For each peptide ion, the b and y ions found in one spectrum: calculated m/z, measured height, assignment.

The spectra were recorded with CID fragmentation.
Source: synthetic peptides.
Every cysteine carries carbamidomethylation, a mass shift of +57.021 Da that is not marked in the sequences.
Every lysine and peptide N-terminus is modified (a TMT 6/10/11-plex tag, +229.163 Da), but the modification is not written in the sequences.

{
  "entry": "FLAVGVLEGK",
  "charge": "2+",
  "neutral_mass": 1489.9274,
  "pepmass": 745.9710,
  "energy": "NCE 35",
  "mz_values": [376.276,377.239,433.297,490.323,501.313,557.855,561.360,562.340,660.428,675.424,717.450,774.492,816.518,831.514,929.602,930.582,1001.619,1058.645,1114.703,1115.666],
  "intensity_values": [12.0,37.0,55.0,44.0,4.0,1.0,80.0,47.0,71.0,55.0,37.0,15.0,42.0,100.0,25.0,56.0,45.0,34.0,30.0,16.0],
  "assignment": ["y1","b1","y2","b2","y8(2+)","y9(2+)","b3","y3","b4","y4","b5","y5","b6","y6","b7","y7","y8","b8","y9","b9"]
}

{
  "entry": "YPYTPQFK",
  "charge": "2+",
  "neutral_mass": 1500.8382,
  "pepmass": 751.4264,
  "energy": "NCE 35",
  "mz_values": [374.731,376.276,393.234,425.255,490.286,523.344,555.313,651.403,653.350,754.397,849.503,979.509,1012.567,1109.619,1126.577],
  "intensity_values": [3.0,13.0,50.0,1.0,2.0,16.0,4.0,5.0,10.0,2.0,9.0,3.0,4.0,100.0,3.0],
  "assignment": ["y4(2+)","y1","b1","y5(2+)","b2","y2","y7(2+)","y3","b3","b4","y5","b6","y6","y7","b7"]
}

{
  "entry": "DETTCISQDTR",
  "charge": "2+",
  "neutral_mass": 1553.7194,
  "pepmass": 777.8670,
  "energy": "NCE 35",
  "mz_values": [276.167,345.197,391.194,474.240,490.727,519.252,575.287,606.284,676.335,719.368,836.366,879.399,949.450,980.447,1036.482,1081.494,1164.540,1210.537,1279.567,1380.615],
  "intensity_values": [49.0,24.0,3.0,18.0,3.0,4.0,9.0,13.0,8.0,7.0,14.0,9.0,27.0,12.0,10.0,21.0,8.0,28.0,100.0,7.0],
  "assignment": ["y2","b1","y3","b2","y8(2+)","y4","b3","y5","b4","y6","b5","y7","b6","y8","b7","y9","b8","y10","b9","b10"]
}

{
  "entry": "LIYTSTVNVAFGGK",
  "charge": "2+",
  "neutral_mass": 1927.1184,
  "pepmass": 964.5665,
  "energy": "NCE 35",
  "mz_values": [343.254,376.276,433.297,456.338,490.319,561.329,619.402,637.387,708.424,720.449,736.901,807.493,908.529,921.536,1007.597,1020.604,1121.640,1208.684,1220.709,1291.746,1309.731,1438.814,1472.795,1495.836,1552.857,1585.879],
  "intensity_values": [46.0,19.0,14.0,62.0,45.0,2.0,51.0,62.0,100.0,42.0,2.0,56.0,37.0,94.0,29.0,39.0,85.0,65.0,59.0,45.0,66.0,17.0,76.0,6.0,7.0,40.0],
  "assignment": ["b1","y1","y2","b2","y3","y9(2+)","b3","y4","y5","b4","y12(2+)","y6","b6","y7","b7","y8","b8","y10","b9","b10","y11","b11","y12","b12","b13","y13"]
}

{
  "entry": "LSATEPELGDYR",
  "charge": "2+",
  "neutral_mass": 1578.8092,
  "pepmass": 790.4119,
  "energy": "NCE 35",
  "mz_values": [338.182,343.254,430.286,501.323,510.231,602.371,623.315,731.414,828.466,849.410,957.509,978.453,1070.593,1079.500,1127.615,1150.537,1237.570,1242.641,1405.705],
  "intensity_values": [96.0,11.0,9.0,9.0,1.0,12.0,21.0,63.0,2.0,50.0,26.0,5.0,9.0,9.0,2.0,6.0,22.0,100.0,3.0],
  "assignment": ["y2","b1","b2","b3","y4","b4","y5","b5","b6","y7","b7","y8","b8","y9","b9","y10","y11","b10","b11"]
}

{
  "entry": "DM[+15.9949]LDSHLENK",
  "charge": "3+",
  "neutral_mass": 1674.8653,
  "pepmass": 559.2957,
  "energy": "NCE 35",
  "mz_values": [345.197,366.726,376.276,435.256,472.721,478.772,490.319,492.233,529.263,536.285,592.827,593.784,605.317,619.361,650.806,666.345,720.344,732.445,807.376,944.435],
  "intensity_values": [3.5,3.5,10.5,5.3,50.9,100.0,26.3,3.5,28.1,3.5,3.5,21.1,3.5,57.9,8.8,10.5,52.6,31.6,8.8,3.5],
  "assignment": ["b1","y4(2+)","y1","y5(2+)","b6(2+)","y6(2+)","y2","b2","b7(2+)","y7(2+)","y8(2+)","b8(2+)","b3","y3","b9(2+)","y9(2+)","b4","y4","b5","b6"]
}

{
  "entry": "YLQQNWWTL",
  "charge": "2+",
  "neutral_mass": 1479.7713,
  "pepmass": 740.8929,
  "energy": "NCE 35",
  "mz_values": [233.150,393.234,419.229,506.318,605.308,634.376,719.351,762.435,847.410,876.478,975.468,1062.557,1088.552,1248.636],
  "intensity_values": [16.1,6.5,25.8,9.7,16.1,12.9,16.1,12.9,6.5,19.4,6.5,100.0,6.5,54.8],
  "assignment": ["y2","b1","y3","b2","y4","b3","y5","b4","y6","b5","y7","b6","y8","b7"]
}